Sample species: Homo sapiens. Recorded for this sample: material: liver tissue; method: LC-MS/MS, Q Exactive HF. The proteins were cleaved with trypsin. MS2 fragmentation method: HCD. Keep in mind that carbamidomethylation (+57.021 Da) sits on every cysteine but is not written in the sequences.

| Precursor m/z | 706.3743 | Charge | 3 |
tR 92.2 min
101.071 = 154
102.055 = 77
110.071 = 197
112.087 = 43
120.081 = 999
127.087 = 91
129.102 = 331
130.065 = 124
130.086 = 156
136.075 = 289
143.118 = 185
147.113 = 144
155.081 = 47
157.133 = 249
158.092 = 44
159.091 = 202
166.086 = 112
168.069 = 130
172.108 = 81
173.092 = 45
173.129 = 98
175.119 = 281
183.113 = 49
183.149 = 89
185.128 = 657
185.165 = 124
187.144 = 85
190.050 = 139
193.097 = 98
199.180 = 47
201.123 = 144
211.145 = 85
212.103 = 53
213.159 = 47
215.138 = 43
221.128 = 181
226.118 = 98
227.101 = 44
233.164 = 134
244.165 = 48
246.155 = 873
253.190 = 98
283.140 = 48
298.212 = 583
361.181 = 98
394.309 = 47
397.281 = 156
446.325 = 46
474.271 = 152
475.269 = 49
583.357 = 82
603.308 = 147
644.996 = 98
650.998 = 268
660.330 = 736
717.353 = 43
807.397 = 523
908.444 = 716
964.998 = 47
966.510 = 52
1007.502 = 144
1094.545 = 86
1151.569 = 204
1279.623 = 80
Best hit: ALLVWTGPGAGSVTFGELDAR (prob. 99%)
Modified residues: none
Elemental formula: C96H149N25O29
Monoisotopic mass: 2116.0953 Da
Mass error: +2.7 ppm
Source protein: Long-chain fatty acid transport protein 5 (SLC27A5, Q9Y2P5)
Protein positions: 131-151
Organism: Homo sapiens
Order not shown by the fragments: A1-L2, G7-P8, G9-A10, S12-V13
Ions assigned: 102.055 imm(E), 112.087 imm(R-NH3), 120.081 imm(F), 127.087 int(GP-CO), 155.081 int(GP), 157.133 a2, 158.092 y1-NH3, 159.091 imm(W), 173.129 int(VT-CO), 175.119 y1, 183.113 int(VT-H2O), 185.128 b2, 185.165 int(LV-CO), 201.123 int(VT), 212.103 int(GPG), 213.159 int(LV), 226.118 int(PGA), 246.155 y2, 283.140 int(GPGA), 298.212 b3, 361.181 y3, 397.281 b4, 474.271 y4, 583.357 b5, 603.308 y5, 644.996 y19+++, 660.330 y6, 717.353 y15++, 807.397 y7, 908.444 y8, 1094.545 y10, 1151.569 y11, 1279.623 y13